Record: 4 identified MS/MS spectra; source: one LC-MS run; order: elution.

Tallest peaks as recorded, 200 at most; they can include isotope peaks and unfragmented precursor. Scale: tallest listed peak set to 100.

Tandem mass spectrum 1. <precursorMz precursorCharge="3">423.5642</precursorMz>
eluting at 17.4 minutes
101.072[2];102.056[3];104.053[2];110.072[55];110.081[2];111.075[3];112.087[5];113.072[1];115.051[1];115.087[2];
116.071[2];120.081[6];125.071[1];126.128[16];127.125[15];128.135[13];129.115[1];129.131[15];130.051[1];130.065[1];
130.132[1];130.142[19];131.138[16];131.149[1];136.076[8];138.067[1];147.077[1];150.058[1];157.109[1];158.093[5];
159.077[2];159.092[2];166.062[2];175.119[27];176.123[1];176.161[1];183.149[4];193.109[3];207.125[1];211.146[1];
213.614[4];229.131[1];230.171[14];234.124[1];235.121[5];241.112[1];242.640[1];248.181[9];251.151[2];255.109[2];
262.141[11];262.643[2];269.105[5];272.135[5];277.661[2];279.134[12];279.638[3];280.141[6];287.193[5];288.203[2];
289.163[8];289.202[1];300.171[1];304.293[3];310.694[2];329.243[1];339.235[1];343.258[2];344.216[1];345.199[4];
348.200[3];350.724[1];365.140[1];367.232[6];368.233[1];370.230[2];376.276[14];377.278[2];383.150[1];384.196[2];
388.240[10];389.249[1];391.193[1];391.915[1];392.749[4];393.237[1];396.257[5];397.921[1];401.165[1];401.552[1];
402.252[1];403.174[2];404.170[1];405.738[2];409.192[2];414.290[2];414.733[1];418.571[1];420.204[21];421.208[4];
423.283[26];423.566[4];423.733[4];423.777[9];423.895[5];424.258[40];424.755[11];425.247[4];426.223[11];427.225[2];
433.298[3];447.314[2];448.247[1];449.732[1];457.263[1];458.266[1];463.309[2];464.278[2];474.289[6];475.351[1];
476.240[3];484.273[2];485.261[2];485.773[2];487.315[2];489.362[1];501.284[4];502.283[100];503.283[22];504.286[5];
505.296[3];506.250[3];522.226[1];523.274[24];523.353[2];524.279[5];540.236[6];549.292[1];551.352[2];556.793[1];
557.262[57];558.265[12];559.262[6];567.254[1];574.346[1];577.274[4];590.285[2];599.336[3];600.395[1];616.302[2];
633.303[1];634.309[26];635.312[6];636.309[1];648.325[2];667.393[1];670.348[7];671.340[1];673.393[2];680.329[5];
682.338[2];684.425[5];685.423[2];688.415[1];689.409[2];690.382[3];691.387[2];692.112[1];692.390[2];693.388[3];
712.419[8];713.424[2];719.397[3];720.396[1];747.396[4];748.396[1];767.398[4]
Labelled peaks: imm(M) 104.053 | imm(H) 110.072 | imm(H) 13C 111.075 | imm(R-NH3) 112.087 | reporter 126.128 | reporter 127.125 | reporter 128.135 | imm(R) 129.115 | reporter 129.131 | reporter 130.132 | reporter 130.142 | reporter 131.138 | reporter 131.149 | y1-H2O 157.109 | y1-NH3 158.093 | y1 175.119 | y1 13C 176.123 | int. PL-CO 183.149 | int. PL 211.146 | tag ion 230.171 | int. HM-CO 241.112 | int. LH 251.151 | int. HM 269.105 | y2-NH3 272.135 | y4(2+) 279.134 | y4(2+) 13C 279.638 | b1 287.193 | y2 289.163 | b2-H2O 370.230 | int. HMN 383.150 | b2 388.240 | y3-NH3 403.174 | y3 420.204 | y3 13C 421.208 | p(3+) 423.566 | b6(2+) 425.247 | a3 474.289 | b3-H2O 484.273 | b3-NH3 485.261 | b3 502.283 | b3 13C 503.283 | b3 13C2 504.286 | y4-NH3 540.236 | y4 557.262 | y4 13C 558.265 | b4 599.336 | y5 670.348 | a5 684.425 | a5 13C 685.423 | b5 712.419 | b5 13C 713.424 | y6 767.398
Best candidate: [+229.1629]-GTNPLHMNR
Certainty: confident
Explained intensity: 56%

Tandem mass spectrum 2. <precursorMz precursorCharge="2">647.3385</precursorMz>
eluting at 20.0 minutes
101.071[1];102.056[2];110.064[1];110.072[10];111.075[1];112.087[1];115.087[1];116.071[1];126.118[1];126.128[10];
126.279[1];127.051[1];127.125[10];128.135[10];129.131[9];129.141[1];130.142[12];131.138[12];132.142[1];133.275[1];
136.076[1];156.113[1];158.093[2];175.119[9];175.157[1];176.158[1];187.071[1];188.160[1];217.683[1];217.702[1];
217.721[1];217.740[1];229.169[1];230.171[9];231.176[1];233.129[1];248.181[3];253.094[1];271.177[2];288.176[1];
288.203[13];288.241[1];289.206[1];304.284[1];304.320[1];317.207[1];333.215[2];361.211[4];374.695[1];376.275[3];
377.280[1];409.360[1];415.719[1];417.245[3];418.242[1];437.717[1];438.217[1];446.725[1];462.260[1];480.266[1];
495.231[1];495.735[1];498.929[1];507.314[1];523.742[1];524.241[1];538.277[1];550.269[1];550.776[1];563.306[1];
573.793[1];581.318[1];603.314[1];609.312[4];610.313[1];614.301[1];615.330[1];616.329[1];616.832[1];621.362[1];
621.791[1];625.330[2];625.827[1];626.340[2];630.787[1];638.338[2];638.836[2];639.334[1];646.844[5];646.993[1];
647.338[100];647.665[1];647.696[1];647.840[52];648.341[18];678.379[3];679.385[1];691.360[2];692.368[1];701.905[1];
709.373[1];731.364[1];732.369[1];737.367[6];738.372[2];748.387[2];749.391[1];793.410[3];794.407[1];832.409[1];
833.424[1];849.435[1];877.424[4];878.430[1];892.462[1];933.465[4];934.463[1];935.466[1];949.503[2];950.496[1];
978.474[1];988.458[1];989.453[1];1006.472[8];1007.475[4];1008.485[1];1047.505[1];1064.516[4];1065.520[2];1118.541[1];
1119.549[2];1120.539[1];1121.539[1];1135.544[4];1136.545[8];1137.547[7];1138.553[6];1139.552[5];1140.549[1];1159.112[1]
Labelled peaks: imm(Q) 101.071 | imm(E) 102.056 | imm(R-NH3) 112.087 | reporter 126.118 | reporter 126.128 | reporter 127.125 | reporter 128.135 | reporter 129.131 | reporter 129.141 | reporter 130.142 | reporter 131.138 | reporter 13C 132.142 | y1-NH3 158.093 | y1 175.119 | tag ion 230.171 | tag ion 13C 231.176 | y2-NH3 271.177 | y2 288.203 | y2 13C 289.206 | a1 333.215 | b1 361.211 | y3 417.245 | b2 462.260 | b3 563.306 | y5 603.314 | p-H2O(2+) 638.338 | p-H2O(2+) 13C 638.836 | p-H2O(2+) 13C2 639.334 | p(2+) 647.338 | p(2+) 13C 647.840 | p(2+) 13C2 648.341 | b4 691.360 | b4 13C 692.368 | y6 731.364 | y6 13C 732.369 | b5 748.387 | b5 13C 749.391 | y7 832.409 | a6 849.435 | b6 877.424 | b6 13C 878.430 | y8 933.465 | y8 13C 934.463 | y8 13C2 935.466 | a7 978.474 | b7-H2O 988.458 | b7-NH3 989.453 | b7 1006.472 | b7 13C 1007.475 | b7 13C2 1008.485 | b8 1119.549
Best candidate: [+229.1629]-MTTQGEELR
Certainty: confident
Explained intensity: 72%

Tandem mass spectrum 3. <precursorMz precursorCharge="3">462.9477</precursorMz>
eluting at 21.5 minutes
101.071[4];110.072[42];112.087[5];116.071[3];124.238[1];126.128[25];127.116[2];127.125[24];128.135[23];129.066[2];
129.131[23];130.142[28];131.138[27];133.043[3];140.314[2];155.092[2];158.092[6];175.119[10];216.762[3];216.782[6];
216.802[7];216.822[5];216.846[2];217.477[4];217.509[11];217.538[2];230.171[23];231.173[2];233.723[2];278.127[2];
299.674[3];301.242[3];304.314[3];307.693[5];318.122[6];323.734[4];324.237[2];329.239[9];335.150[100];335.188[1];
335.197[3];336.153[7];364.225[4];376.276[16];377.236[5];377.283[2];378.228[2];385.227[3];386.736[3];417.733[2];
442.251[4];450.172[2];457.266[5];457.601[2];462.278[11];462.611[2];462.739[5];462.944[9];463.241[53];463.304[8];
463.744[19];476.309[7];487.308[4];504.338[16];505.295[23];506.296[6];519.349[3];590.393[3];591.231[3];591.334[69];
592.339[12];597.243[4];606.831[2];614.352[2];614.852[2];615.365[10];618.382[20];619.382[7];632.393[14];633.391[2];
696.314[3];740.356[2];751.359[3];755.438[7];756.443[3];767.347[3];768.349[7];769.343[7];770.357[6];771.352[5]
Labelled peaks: imm(Q) 101.071 | imm(H) 110.072 | reporter 126.128 | reporter 127.125 | reporter 128.135 | reporter 129.131 | reporter 130.142 | reporter 131.138 | tag ion 230.171 | tag ion 13C 231.173 | y1 376.276 | b1 377.236 | y1 13C 377.283 | b4(2+) 378.228 | y4(2+) 385.227 | b5(2+) 442.251 | p-NH3(3+) 457.266 | p-NH3(3+) 13C 457.601 | p(3+) 462.944 | y2-NH3 487.308 | y2 504.338 | b2 505.295 | b2 13C 506.296 | a3 590.393 | y3-NH3 615.365 | b3 618.382 | b3 13C 619.382 | y3 632.393 | y3 13C 633.391 | b4 755.438 | b4 13C 756.443
Best candidate: [+229.1629]-FQIHQQK[+229.1629]
Certainty: confident
Explained intensity: 45%

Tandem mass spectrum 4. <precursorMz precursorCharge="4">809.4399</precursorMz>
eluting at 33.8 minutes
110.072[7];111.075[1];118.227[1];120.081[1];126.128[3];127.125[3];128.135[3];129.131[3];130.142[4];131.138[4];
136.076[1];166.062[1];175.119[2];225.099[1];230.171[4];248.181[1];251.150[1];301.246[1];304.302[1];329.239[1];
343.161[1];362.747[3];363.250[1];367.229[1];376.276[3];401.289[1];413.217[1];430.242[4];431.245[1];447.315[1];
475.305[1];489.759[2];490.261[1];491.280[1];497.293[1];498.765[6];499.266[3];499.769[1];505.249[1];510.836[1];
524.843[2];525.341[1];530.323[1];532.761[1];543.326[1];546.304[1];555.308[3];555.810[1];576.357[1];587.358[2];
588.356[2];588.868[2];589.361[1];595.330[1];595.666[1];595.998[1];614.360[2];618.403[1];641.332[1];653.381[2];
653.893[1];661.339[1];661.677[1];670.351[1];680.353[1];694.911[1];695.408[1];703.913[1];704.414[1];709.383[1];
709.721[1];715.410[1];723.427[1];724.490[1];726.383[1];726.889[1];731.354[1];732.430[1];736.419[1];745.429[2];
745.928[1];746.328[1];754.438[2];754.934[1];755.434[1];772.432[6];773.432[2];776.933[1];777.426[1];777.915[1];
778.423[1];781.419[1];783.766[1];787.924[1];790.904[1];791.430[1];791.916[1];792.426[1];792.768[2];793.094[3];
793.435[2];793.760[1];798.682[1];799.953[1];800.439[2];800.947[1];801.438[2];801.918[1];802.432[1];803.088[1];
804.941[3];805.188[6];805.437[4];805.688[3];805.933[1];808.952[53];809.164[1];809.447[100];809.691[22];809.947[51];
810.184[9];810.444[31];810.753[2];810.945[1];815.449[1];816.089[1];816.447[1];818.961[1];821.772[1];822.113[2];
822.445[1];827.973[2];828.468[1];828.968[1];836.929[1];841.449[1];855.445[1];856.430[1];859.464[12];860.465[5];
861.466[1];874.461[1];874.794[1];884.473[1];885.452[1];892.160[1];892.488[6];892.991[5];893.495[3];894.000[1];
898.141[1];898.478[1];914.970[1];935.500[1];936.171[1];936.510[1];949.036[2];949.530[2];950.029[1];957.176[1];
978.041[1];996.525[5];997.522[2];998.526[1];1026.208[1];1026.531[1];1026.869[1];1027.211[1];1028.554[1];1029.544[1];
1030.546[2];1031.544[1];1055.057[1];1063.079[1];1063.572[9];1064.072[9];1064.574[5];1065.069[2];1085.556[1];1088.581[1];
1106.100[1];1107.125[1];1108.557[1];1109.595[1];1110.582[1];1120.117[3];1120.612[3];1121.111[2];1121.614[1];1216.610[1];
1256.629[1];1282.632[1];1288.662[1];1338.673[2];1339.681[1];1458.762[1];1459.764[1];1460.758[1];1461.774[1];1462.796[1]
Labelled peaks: imm(H) 110.072 | imm(H) 13C 111.075 | imm(F) 120.081 | reporter 126.128 | reporter 127.125 | reporter 128.135 | reporter 129.131 | reporter 130.142 | reporter 131.138 | y1 175.119 | int. HS 225.099 | tag ion 230.171 | int. IH 251.150 | int. LGGD 343.161 | b2(2+) 362.747 | b2(2+) 13C 363.250 | b1 367.229 | y4-NH3 413.217 | y4 430.242 | y4 13C 431.245 | b5(2+) 475.305 | y10-H2O(2+) 489.759 | y10-H2O(2+) 13C 490.261 | y10(2+) 498.765 | y10(2+) 13C 499.266 | y10(2+) 13C2 499.769 | b6(2+) 524.843 | b6(2+) 13C 525.341 | y5 543.326 | y11-H2O(2+) 546.304 | y11(2+) 555.308 | y11(2+) 13C 555.810 | b7(2+) 588.868 | b12(3+) 595.330 | b12(3+) 13C 595.666 | b12(3+) 13C2 595.998 | y6 614.360 | y13(2+) 641.332 | b8(2+) 653.381 | y14-NH3(2+) 661.339 | b9-H2O(2+) 694.911 | b9-NH3(2+) 695.408 | b9(2+) 703.913 | b9(2+) 13C 704.414 | b16(3+) 709.383 | b16(3+) 13C 709.721 | y7 715.410 | b2 724.490 | y15(2+) 726.383 | y15(2+) 13C 726.889 | b10-H2O(2+) 745.429 | b10-H2O(2+) 13C 745.928 | b10(2+) 754.438 | b10(2+) 13C 754.934 | b10(2+) 13C2 755.434 | y8 772.432 | y8 13C 773.432 | y16(2+) 790.904 | b18(3+) 792.768 | p-H2O(4+) 804.941 | p-NH3(4+) 805.188 | p-NH3(4+) 13C 805.437 | p-NH3(4+) 13C2 805.688 | p-NH3(4+) 13C3 805.933 | b11-H2O(2+) 818.961 | b19(3+) 821.772 | b19(3+) 13C 822.113 | b19(3+) 13C2 822.445 | b11(2+) 827.973 | b11(2+) 13C 828.468 | b11(2+) 13C2 828.968 | y9-H2O 841.449 | y17-H2O(2+) 855.445 | y9 859.464 | y9 13C 860.465 | y9 13C2 861.466 | b21(3+) 874.461 | b21(3+) 13C 874.794 | b12(2+) 892.488 | b12(2+) 13C 892.991 | b12(2+) 13C2 893.495 | b12(2+) 13C3 894.000 | b22(3+) 898.141 | b22(3+) 13C 898.478 | y18(2+) 914.970 | b13(2+) 949.036 | b13(2+) 13C 949.530 | b13(2+) 13C2 950.029 | y10 996.525 | y10 13C 997.522 | y10 13C2 998.526 | b16-NH3(2+) 1055.057 | b16(2+) 1063.572 | b16(2+) 13C 1064.072 | b16(2+) 13C2 1064.574 | b16(2+) 13C3 1065.069 | y11 1109.595 | b17(2+) 1120.117 | b17(2+) 13C 1120.612 | b17(2+) 13C2 1121.111 | b17(2+) 13C3 1121.614 | y14 1338.673 | y14 13C 1339.681
Best candidate: [+229.1629]-HK[+229.1629]PGAVQETTFELGGDIHSGTALPASR
Certainty: confident
Explained intensity: 38%

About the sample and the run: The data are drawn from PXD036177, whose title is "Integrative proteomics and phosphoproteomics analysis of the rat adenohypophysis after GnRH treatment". Organism(s): Rattus norvegicus. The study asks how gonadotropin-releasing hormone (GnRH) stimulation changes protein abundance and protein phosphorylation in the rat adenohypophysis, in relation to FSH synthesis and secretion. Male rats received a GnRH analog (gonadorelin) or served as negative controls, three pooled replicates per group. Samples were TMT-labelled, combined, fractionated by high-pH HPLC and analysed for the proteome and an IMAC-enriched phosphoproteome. Sample details: material: adenohypophysis; multiplexed conditions: negative control and GnRH (gonadorelin) treated. Digestion was done with trypsin. Spectra from Q Exactive HF, fragmentation method HCD.